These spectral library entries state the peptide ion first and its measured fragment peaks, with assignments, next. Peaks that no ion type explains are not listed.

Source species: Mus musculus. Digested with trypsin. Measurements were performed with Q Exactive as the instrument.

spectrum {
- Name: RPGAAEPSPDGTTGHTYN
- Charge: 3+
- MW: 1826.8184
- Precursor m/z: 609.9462
102.055,10 (imm. E)
110.071,29 (imm. H)
133.061,17 (y1)
136.075,14 (imm. Y)
157.097,17 (internal-PS-CO)
167.081,7 (internal-PS-H2O)
185.092,22 (internal-PS)
195.087,8 (internal-GH)
213.087,22 (internal-PD)
237.123,10 (internal-TY-CO)
239.113,8 (internal-HT)
265.118,6 (internal-TY)
270.108,8 (internal-PDG)
296.137,10 (internal-TGH)
382.219,7 (b4)
425.261,8 (a5)
453.256,23 (b5)
531.728,8 (y10++)
534.230,7 (y4)
554.303,34 (a6)
582.298,100 (b6)
591.249,6 (y5)
738.388,42 (a8)
748.372,20 (b8-H2O)
766.382,44 (b8)
850.367,10 (y8)
965.395,6 (y9)
1062.449,6 (y10)
}
Confidence in the match: confident, 99%

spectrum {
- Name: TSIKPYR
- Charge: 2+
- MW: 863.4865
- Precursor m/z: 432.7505
112.087,3 (imm. R-NH3)
136.075,3 (imm. Y)
158.092,6 (y1-NH3)
161.092,29 (a2)
171.076,5 (b2-H2O)
173.128,19 (internal-SI-CO)
175.119,38 (y1)
189.087,23 (b2)
201.123,3 (internal-SI)
233.128,9 (internal-PY-CO)
242.186,5 (internal-IK)
261.123,6 (internal-PY)
273.655,4 (y4-NH3++)
282.168,7 (y4++)
284.160,5 (b3-H2O)
321.155,7 (y2-NH3)
338.182,5 (y2)
338.710,4 (y5++)
382.226,10 (y6++)
417.224,4 (y3-H2O)
418.208,14 (y3-NH3)
423.744,2 (precursor-H2O++)
435.234,100 (y3)
546.300,4 (y4-NH3)
563.329,54 (y4)
676.413,26 (y5)
763.444,8 (y6)
}
Confidence in the match: confident, 99%